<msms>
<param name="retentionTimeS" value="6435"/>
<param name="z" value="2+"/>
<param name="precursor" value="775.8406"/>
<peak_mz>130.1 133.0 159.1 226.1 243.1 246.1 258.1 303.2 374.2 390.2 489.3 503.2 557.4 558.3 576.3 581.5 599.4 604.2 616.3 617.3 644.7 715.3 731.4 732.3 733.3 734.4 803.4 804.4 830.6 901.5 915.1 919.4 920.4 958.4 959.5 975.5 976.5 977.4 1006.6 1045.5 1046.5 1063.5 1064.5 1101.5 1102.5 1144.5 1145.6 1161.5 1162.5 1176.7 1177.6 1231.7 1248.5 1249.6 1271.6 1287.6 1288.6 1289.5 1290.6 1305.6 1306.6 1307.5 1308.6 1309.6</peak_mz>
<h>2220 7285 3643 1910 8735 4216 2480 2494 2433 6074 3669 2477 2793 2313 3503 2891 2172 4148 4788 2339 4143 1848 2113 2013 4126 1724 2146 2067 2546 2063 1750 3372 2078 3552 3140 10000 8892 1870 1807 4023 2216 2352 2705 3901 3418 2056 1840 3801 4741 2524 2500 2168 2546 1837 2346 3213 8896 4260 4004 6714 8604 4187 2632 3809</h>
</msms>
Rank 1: NQPYIDDEWSGLN
Confidence: almost certain
Mods: none
Formula: C68H95N17O25
Theoretical neutral mass: 1549.6685 Da
Precursor error: -1.2 ppm
Explained intensity: 45%
Backbone bonds with an ion: 9 of 12
Species: Homo sapiens
Observed mass: 1549.667 Da
Cleavage: one end was not made by the enzyme
Residues whose order the peaks leave open: N1-Q2, P3-Y4, D7-E8
Marked peaks:
y1	133.0
imm. W	159.1
b2-NH3	226.1
b2	243.1
y2	246.1
y3	303.2
y4	390.2
b4	503.2
y5	576.3
b5-NH3	599.4
b5	616.3
b5 M+1	617.3
b6	731.4
y7-NH3	803.4
b8-NH3	958.4
b8	975.5
b9-NH3	1144.5
b9-NH3 M+1	1145.6
b9	1161.5
b10	1248.5
b10 M+1	1249.6
b11-NH3	1288.6
b11-NH3 M+1	1289.5
b11	1305.6
y11	1308.6

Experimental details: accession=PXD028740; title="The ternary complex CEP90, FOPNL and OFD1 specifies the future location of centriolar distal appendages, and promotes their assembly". This one is from Homo sapiens. Sample conditions: strain: HEK293 Flp-In T-REx; material: centrosome-nucleus complexes; extract: streptavidin pull-down (BioID). The protease used was trypsin. The instrument in this experiment was Orbitrap Fusion; ions were fragmented by CID. Fragment masses are of low resolution, good to about 0.5 m/z.